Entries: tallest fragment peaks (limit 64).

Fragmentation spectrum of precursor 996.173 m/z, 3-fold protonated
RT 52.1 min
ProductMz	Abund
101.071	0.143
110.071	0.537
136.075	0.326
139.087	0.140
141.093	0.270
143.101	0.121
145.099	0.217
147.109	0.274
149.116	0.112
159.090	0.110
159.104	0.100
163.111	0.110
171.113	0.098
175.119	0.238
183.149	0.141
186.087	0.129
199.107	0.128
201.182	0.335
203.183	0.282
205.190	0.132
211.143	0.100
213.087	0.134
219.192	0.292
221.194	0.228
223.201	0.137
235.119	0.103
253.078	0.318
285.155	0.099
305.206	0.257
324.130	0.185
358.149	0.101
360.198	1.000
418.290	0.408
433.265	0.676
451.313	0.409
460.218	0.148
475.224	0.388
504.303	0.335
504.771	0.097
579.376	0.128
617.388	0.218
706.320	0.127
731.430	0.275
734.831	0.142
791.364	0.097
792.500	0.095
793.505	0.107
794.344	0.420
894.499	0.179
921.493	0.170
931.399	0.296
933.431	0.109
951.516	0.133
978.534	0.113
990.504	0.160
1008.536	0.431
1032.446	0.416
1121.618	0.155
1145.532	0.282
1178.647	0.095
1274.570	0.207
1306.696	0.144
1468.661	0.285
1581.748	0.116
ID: [+304.2054]-QALNYGGIGQVIGHEITHGFDDQGR (0.99)
Chemical formula: C123[13C]7H200N39[15N]O41; Monoisotopic mass: 2985.5000 Da; Intensity explained: 60%; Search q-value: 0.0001; Specificity: one end was not made by the enzyme
Fragment annotation: y3 = 360.20; b1 = 433.27; immonium H = 110.07; b7 = 1008.54; y7 = 794.34; y9 = 1032.45; y4 = 475.22; b2 = 504.30; immonium Y = 136.08; y8 = 931.40; y13 = 1468.66; y10 = 1145.53; b4 = 731.43; y1 = 175.12; b3 = 617.39; y11 = 1274.57; internal GHE = 324.13; b5 = 894.50; b15^2+ = 921.49; prec-17^3+ = 990.50; b8 = 1121.62; b10 = 1306.70; immonium Q = 101.07; y13^2+ = 734.83; b6 = 951.52; internal GQ = 186.09; y12^2+ = 706.32; y14 = 1581.75; y17^2+ = 933.43; internal GQV = 285.16; internal GI = 171.11; y14^2+ = 791.36; b9 = 1178.65

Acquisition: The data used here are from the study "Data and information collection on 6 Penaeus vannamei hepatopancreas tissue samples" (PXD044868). Species of origin: Penaeus vannamei. Sample conditions: material: hepatopancreas; treatment: white spot syndrome virus infection; time: 12 h post infection. Proteolytic enzyme: trypsin. Which instrument? Q Exactive HF.